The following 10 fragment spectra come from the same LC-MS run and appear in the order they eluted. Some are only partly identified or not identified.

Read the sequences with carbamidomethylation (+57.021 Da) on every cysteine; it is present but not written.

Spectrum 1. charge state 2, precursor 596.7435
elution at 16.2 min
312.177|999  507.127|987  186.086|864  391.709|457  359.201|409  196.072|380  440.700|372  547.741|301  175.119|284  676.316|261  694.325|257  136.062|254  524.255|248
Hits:
- GQSQTS(ph)PDHR	75%
- GQSQT(ph)SPDHR	20%
Same sequence; the site is what is uncertain.
Interpreted peaks, assuming the first: {"y2": 312.177, "b2": 186.086, "y1": 175.119, "y6-H3PO4": 694.325, "y4": 524.255}

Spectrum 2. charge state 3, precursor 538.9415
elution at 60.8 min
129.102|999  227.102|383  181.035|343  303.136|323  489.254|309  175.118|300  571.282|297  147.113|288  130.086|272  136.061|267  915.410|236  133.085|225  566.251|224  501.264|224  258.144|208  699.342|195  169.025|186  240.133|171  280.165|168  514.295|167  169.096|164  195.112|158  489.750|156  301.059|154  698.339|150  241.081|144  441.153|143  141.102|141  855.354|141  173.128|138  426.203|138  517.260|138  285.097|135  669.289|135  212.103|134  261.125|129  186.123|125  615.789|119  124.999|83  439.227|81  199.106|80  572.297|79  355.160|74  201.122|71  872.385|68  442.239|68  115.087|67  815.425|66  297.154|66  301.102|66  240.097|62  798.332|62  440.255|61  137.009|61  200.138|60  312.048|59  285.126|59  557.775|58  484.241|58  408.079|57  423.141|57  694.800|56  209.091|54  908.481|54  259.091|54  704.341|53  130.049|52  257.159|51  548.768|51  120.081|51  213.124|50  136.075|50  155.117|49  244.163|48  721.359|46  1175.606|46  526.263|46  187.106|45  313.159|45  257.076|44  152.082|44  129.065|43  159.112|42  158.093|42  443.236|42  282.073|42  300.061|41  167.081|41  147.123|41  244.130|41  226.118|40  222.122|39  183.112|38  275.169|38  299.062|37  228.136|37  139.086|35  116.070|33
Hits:
- GRDLEQTDKAPEQK	99%
Calculated monoisotopic mass: 1613.8009 Da; Share of listed intensity explained: 28%
Interpreted peaks: {"y1-H2O": 129.102, "b5": 571.282, "y1": 147.113, "y1-NH3": 130.086, "b8": 915.410, "y4": 501.264, "y2-NH3": 258.144, "b6": 699.342, "y5": 572.297, "b4": 442.239, "y7": 815.425, "b10++": 557.775, "y4-NH3": 484.241, "y2-H2O": 257.159, "b10-H2O++": 548.768, "y2": 275.169}

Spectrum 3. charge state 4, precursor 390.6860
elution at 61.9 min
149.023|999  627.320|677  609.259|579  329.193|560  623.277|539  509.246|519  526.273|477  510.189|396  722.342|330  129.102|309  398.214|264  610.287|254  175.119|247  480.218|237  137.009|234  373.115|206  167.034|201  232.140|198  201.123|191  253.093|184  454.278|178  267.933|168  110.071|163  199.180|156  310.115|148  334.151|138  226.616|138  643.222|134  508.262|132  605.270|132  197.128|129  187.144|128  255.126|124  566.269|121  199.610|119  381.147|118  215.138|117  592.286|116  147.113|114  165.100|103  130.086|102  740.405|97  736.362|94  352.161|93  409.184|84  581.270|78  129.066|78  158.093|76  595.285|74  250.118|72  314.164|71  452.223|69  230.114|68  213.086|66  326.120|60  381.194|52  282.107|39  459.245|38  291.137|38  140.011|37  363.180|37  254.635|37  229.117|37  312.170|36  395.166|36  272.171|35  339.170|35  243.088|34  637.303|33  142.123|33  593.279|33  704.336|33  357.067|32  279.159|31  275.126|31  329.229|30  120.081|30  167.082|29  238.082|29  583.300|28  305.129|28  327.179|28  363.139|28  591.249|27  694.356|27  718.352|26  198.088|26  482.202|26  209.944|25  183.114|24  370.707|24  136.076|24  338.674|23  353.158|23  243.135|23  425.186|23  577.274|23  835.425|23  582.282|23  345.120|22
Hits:
- VDHGAEIITQS(ph)PGR	99%
Calculated monoisotopic mass: 1558.7141 Da; Share of listed intensity explained: 39%
Interpreted peaks: {"y6-H3PO4": 627.320, "b6": 609.259, "y3": 329.193, "y5-H3PO4": 526.273, "b7": 722.342, "y4-H3PO4": 398.214, "y1": 175.119, "b5": 480.218, "y2": 232.140, "immonium H": 110.071, "internal DHG": 310.115, "b3-H2O": 334.151, "y4-H3PO4++": 199.610, "y3++": 165.100, "y7-H3PO4": 740.405, "b3": 352.161, "b4": 409.184, "a6": 581.270, "y1-NH3": 158.093, "y6-H3PO4++": 314.164, "a5": 452.223, "y3-NH3": 312.170, "internal HGAE": 395.166, "b7-H2O": 704.336, "b6++": 305.129, "b6-H2O": 591.249, "y7-H3PO4++": 370.707, "b8": 835.425}

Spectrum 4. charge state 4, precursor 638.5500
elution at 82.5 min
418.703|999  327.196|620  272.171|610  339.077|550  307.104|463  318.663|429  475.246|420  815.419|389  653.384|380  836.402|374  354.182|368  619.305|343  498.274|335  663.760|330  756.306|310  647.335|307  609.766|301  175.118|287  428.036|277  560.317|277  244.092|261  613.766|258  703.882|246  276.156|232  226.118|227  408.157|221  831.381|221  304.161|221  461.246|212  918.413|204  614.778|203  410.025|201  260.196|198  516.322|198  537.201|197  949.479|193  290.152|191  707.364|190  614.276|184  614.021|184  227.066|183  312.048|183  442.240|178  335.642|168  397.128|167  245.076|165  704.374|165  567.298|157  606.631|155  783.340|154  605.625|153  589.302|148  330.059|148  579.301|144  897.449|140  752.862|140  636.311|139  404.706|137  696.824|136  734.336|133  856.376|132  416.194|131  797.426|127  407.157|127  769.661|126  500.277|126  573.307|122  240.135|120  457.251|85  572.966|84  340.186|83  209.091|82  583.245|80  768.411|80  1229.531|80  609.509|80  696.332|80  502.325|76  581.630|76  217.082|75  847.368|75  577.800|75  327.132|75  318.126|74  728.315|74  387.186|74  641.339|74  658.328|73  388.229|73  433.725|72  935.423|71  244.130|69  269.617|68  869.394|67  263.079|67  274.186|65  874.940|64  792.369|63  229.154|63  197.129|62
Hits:
- ARVDHGAEIITQS(ph)PGRSSVAS(ph)PR	50%
- ARVDHGAEIIT(ph)QSPGRSSVAS(ph)PR	35%
- something unlisted	15%
Same sequence; the site is what is uncertain.
Interpreted peaks, assuming the first: {"b8++": 418.703, "y2": 272.171, "b6++": 318.663, "b9++": 475.246, "b8": 836.402, "b7++": 354.182, "b17+++": 619.305, "y10-H3PO4++": 498.274, "y1": 175.118, "b9": 949.479, "b5++": 290.152, "b7": 707.364, "b4": 442.240, "y7": 783.340, "b5": 579.301, "y14-H3PO4++": 752.862, "b6": 636.311, "b11-H2O++": 573.307, "y13-H3PO4++": 696.332}

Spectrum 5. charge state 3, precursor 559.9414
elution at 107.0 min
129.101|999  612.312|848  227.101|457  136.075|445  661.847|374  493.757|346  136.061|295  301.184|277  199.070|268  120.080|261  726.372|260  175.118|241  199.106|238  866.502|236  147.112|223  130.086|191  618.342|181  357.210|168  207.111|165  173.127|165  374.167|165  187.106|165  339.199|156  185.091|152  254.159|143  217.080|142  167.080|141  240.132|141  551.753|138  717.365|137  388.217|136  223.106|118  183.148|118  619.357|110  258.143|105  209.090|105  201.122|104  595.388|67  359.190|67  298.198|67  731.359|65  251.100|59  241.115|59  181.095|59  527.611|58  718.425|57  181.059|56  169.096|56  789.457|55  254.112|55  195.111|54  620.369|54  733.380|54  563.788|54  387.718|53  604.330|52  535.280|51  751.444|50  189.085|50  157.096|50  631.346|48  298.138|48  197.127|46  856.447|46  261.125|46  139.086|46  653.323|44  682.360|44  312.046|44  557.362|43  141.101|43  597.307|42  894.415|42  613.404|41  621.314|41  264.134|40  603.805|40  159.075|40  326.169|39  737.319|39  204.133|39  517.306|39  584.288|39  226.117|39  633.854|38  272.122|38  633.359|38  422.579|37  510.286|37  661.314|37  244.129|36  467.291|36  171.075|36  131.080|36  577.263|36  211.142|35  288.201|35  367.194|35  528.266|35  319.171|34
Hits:
- KEVPAS(ph)PDRLWGSR	99%
Calculated monoisotopic mass: 1676.8036 Da; Share of listed intensity explained: 27%
Interpreted peaks: {"y11-H3PO4++": 612.312, "y12-H3PO4++": 661.847, "y8++": 493.757, "y13-H3PO4++": 726.372, "y1": 175.118, "y5": 618.342, "b3": 357.210, "b3-H2O": 339.199, "b2-H2O": 240.132, "b2": 258.143, "b2-NH3": 241.115, "y10-H3PO4++": 563.788, "y6++": 387.718, "b11-H3PO4++": 631.346, "internal EVP": 326.169, "y11++": 661.314, "y9++": 577.263, "y9-H3PO4++": 528.266, "y3": 319.171}

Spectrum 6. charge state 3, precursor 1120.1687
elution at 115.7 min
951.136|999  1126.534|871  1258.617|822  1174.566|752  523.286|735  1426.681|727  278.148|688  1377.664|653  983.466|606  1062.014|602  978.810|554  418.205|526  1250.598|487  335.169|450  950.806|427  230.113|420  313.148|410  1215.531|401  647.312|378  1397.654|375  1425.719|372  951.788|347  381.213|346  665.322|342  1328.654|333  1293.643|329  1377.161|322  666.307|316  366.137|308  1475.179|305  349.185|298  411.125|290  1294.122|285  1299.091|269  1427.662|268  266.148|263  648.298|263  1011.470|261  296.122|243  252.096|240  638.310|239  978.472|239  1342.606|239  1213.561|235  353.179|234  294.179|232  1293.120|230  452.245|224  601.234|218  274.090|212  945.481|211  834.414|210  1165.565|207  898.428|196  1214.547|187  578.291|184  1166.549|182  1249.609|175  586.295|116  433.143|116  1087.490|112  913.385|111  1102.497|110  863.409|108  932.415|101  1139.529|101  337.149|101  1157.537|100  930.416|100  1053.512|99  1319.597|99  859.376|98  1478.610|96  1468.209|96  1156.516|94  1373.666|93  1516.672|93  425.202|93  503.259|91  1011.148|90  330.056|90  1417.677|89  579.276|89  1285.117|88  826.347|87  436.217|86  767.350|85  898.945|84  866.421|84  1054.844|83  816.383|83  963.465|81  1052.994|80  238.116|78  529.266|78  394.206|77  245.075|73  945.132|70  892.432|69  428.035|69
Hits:
- TQT(ph)PPAS(ph)PAPQPTEERLPSSPVYEDAASFK	85%
- TQT(ph)PPASPAPQPT(ph)EERLPSSPVYEDAASFK	10%
Same sequence; the site is what is uncertain.
Calculated monoisotopic mass: 3357.4843 Da; Share of listed intensity explained: 41%
Interpreted peaks, assuming the first: {"y10": 1126.534, "y23++": 1258.617, "y21++": 1174.566, "y5": 523.286, "y26-H3PO4++ 13C": 1377.664, "y19++": 1062.014, "b2": 230.113, "b3-H3PO4": 313.148, "y13": 1397.654, "y3": 381.213, "y25-H3PO4++": 1328.654, "y26-H3PO4++": 1377.161, "b3": 411.125, "internal PPA": 266.148, "y9-H2O": 1011.470, "y6": 638.310, "y11": 1213.561, "y2": 294.179, "y24-H3PO4++": 1293.120, "y4": 452.245, "internal PPAS(ph)PA": 601.234, "y21-H2O++": 1165.565, "y16++": 898.428, "b6-H3PO4": 578.291, "y23-H2O++": 1249.609, "internal PPAS(ph)": 433.143, "precursor-H3PO4+++": 1087.490, "b9-H3PO4": 913.385, "b17-H3PO4++": 932.415, "y8": 930.416, "y19-NH3++": 1053.512, "b21-H2O++": 1156.516, "y7": 767.350, "y19-H2O++": 1052.994, "internal PAPQ": 394.206}

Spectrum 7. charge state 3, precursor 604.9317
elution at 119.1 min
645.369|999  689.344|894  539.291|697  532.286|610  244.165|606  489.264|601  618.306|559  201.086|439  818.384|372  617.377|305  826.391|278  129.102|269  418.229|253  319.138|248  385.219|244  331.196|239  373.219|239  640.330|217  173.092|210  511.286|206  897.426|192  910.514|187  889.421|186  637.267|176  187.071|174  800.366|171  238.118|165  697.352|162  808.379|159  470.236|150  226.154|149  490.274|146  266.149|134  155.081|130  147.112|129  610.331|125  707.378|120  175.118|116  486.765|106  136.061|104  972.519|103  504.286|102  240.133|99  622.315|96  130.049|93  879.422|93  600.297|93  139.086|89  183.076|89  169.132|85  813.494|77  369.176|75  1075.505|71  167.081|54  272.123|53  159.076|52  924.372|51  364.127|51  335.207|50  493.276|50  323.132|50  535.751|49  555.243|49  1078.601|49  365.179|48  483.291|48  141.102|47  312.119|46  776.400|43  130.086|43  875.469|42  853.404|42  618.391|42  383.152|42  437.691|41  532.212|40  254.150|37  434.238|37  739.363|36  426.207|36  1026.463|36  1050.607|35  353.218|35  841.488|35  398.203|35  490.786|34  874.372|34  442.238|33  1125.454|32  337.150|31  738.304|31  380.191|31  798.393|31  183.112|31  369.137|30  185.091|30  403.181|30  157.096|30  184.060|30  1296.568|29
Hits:
- ASLGS(ph)LEGEAEAEASSPK	85%
- something unlisted	15%
Calculated monoisotopic mass: 1811.7826 Da; Share of listed intensity explained: 40%
Interpreted peaks: {"y7": 689.344, "y2": 244.165, "y5": 489.264, "y6": 618.306, "y8": 818.384, "b9-H3PO4": 826.391, "y1-H2O": 129.102, "y4": 418.229, "y3": 331.196, "b7-H3PO4": 640.330, "b6-H3PO4": 511.286, "b10-H3PO4": 897.426, "y9": 889.421, "b8-H3PO4": 697.352, "y2-H2O": 226.154, "y1": 147.112, "y6-H2O": 600.297, "internal AEA": 272.123, "b2": 159.076, "b9": 924.372, "y1-NH3": 130.086, "b3-H2O": 254.150, "b11-H3PO4": 1026.463, "b5-H3PO4": 398.203, "b7": 738.304, "y3-H2O++": 157.096}

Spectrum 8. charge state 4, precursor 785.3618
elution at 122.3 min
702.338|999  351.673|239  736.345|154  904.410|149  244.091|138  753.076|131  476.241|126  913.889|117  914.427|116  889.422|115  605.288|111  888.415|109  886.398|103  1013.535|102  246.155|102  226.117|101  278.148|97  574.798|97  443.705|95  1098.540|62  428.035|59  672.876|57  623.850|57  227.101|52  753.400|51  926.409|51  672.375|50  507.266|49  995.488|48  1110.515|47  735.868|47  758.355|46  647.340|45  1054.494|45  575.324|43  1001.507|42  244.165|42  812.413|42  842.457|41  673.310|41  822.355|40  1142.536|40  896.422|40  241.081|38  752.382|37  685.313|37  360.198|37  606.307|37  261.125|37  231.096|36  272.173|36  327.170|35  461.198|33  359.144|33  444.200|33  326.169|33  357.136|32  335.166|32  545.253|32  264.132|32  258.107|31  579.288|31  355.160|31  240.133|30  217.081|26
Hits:
- SEKEAQS(ph)PSPPHPVSM(ox)GPPTLWPETEAR	35%
- SEKEAQSPS(ph)PPHPVSM(ox)GPPTLWPETEAR	30%
- SEKEAQSPSPPHPVSM(ox)GPPT(ph)LWPETEAR	10%
- SEKEAQSPSPPHPVS(ph)M(ox)GPPTLWPETEAR	10%
Same sequence; the site is what is uncertain.
Interpreted peaks, assuming the first: {"y6": 702.338, "y6++": 351.673, "y4": 476.241, "y7 13C": 889.422, "y5": 605.288, "y7": 888.415, "y2": 246.155, "b9-H3PO4": 926.409, "y8": 1001.507, "b6": 673.310, "y6-NH3": 685.313, "b5": 545.253, "b2": 217.081}

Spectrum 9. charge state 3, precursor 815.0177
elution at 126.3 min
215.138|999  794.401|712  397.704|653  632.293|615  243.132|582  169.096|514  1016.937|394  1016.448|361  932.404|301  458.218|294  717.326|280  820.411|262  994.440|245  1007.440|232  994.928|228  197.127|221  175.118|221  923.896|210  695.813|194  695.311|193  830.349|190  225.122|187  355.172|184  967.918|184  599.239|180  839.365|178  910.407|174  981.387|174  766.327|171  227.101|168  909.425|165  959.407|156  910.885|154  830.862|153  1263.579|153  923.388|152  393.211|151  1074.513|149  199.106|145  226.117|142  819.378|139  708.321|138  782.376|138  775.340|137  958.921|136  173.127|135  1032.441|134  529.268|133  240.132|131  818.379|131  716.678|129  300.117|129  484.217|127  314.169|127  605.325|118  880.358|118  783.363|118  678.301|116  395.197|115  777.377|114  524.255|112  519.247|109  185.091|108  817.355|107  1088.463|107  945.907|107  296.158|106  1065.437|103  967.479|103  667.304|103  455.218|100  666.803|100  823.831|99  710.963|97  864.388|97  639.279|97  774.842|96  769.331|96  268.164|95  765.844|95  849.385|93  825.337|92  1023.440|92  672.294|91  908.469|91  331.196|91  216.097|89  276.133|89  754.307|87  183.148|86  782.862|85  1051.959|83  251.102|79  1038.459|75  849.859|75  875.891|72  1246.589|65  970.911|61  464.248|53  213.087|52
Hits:
- ELAPAWEDTS(ph)PEQDNRYWR	98%
Calculated monoisotopic mass: 2442.0278 Da; Share of listed intensity explained: 51%
Interpreted peaks: {"a2": 215.138, "y5": 794.401, "y5++": 397.704, "y9++": 632.293, "b2": 243.132, "internal AP": 169.096, "y16-H3PO4++": 1016.448, "y14-H3PO4++": 932.404, "y11-H3PO4++": 717.326, "y1": 175.118, "b2-H2O": 225.122, "internal PAW": 355.172, "y15-H3PO4++": 967.918, "internal PAWED": 599.239, "y13-H3PO4++": 839.365, "y14++": 981.387, "internal PE": 227.101, "y6": 909.425, "y9": 1263.579, "b4-H2O": 393.211, "internal PE-CO": 199.106, "y12-H3PO4++ 13C": 775.340, "internal APA": 240.132, "internal PAWE": 484.217, "b3": 314.169, "y5-NH3": 777.377, "y3": 524.255, "y7++": 519.247, "b3-H2O": 296.158, "y16++": 1065.437, "y10-H3PO4++ 13C": 667.304, "y6++": 455.218, "y10-H3PO4++": 666.803, "y12++": 823.831, "y12-H3PO4++": 774.842, "y17-H3PO4++": 1051.959, "b5-H2O": 464.248}

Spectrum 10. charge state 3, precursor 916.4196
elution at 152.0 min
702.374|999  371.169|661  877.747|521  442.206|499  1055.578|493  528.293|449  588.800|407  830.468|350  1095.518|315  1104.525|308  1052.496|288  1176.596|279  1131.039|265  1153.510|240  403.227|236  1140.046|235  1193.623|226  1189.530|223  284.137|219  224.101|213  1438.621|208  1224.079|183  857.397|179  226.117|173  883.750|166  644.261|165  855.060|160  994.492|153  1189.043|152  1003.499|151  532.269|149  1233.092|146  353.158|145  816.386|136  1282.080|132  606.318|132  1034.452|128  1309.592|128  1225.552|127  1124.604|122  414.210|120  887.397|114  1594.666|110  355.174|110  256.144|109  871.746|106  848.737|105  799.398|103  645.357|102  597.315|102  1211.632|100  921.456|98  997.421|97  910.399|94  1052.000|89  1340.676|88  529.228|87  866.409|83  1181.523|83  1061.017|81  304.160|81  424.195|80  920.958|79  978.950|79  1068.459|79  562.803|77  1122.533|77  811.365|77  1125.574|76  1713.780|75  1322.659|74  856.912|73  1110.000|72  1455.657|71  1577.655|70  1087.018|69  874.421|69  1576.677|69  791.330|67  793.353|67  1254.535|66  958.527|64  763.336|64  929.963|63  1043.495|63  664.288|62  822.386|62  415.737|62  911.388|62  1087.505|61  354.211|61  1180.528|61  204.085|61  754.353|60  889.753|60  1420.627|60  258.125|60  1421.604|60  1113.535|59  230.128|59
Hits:
- SPWASDFKDFQESS(ph)PQKGLEVER	99%
Calculated monoisotopic mass: 2746.2276 Da; Share of listed intensity explained: 61%
Interpreted peaks: {"y6": 702.374, "b3": 371.169, "b4": 442.206, "y9": 1055.578, "y9++": 528.293, "y7": 830.468, "y19-H3PO4++": 1104.525, "y17++": 1052.496, "y19++": 1153.510, "y3": 403.227, "y20-H3PO4++": 1140.046, "internal PW": 284.137, "b12": 1438.621, "y14++": 857.397, "internal PQ": 226.117, "precursor-H3PO4+++": 883.750, "b6": 644.261, "y20++": 1189.043, "y17-H3PO4++": 1003.499, "y4": 532.269, "y21-H3PO4++": 1233.092, "b3-H2O": 353.158, "y21++": 1282.080, "y11-H3PO4++": 606.318, "b9": 1034.452, "y10-H3PO4": 1124.604, "a4": 414.210, "y22+++": 887.397, "b14-H3PO4": 1594.666, "internal PWA": 355.174, "internal PW-CO": 256.144, "y5": 645.357, "y11-H3PO4": 1211.632, "precursor-H2O+++": 910.399, "y12-H3PO4": 1340.676, "b10": 1181.523, "y18-H3PO4++": 1061.017, "y2": 304.160, "b4-H2O": 424.195, "y16++": 978.950, "y10-H3PO4++": 562.803, "y14": 1713.780, "y18++": 1110.000, "b7": 791.330, "y8": 958.527, "b13++": 763.336, "y16-H3PO4++": 929.963, "y7++": 415.737, "internal PQK": 354.211, "y20-NH3++": 1180.528, "y4-NH3++": 258.125, "b12-NH3": 1421.604}

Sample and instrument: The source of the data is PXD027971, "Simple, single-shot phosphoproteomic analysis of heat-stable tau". Organisms in this study: Macaca mulatta and Rattus norvegicus. Sample conditions: material: dorsolateral prefrontal cortex; time: 15.5 years of age; age group: young; extract: heat-stable fraction, TiO2 phosphopeptide enrichment. Digestion: trypsin. Mass spectrometer used: Q Exactive.